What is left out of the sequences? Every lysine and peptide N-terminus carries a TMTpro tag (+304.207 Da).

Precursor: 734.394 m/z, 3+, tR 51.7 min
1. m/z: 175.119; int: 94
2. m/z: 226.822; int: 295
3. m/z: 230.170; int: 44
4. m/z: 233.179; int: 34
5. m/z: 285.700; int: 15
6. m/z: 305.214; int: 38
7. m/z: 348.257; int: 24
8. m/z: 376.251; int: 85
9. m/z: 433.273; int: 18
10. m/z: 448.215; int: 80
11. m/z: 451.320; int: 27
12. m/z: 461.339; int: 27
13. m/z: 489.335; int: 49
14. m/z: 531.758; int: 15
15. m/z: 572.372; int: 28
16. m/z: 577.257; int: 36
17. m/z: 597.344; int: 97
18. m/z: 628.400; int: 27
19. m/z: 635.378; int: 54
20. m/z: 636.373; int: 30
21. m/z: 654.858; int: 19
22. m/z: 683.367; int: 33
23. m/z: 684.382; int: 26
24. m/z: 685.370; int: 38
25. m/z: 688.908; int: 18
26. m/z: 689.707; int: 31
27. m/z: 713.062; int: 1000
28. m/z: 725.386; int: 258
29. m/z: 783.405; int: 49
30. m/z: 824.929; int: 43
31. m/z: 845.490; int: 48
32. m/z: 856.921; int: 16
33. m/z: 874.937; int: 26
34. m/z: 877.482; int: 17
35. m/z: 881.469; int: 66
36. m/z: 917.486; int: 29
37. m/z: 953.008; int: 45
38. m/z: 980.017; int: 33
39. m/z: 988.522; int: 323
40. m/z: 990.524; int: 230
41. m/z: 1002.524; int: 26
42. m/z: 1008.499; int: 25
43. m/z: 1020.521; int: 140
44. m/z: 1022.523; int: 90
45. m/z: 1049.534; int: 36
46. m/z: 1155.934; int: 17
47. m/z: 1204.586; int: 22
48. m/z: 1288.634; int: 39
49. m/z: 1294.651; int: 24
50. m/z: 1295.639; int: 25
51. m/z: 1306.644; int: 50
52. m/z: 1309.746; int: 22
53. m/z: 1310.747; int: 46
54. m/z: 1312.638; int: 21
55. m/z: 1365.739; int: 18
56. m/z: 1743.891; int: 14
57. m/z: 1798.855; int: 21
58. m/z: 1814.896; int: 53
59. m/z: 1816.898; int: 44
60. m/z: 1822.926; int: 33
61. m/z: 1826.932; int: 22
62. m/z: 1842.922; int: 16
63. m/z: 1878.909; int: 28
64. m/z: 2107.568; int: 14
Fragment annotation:
y1: 175.119
cleaved tag: 305.214
a1: 348.257
b1: 376.251
y4: 448.215
a2: 461.339
b2: 489.335
b3-CH4SO: 572.372
y5: 577.257
y8(2+): 597.344
b3: 636.373
y9(2+): 654.858
y10(2+): 683.367
prec-CH4SO(3+): 713.062
y12(2+): 783.405
y13-CH4SO(2+): 824.929
y13(2+): 856.921
b11(2+): 877.482
b7: 1008.499
y10: 1365.739
Best candidate: ALM(ox)AEGDKAIEGTDR [very high]
Calculated mass: 2200.1655 Da; Bonds covered: 9 of 14; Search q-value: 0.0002; Observed mass: 2200.160 Da; Residues whose order the peaks leave open: A4-E5, K8-I10, G12-D14

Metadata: Cleaved with trypsin. Instrument = Orbitrap Fusion Lumos.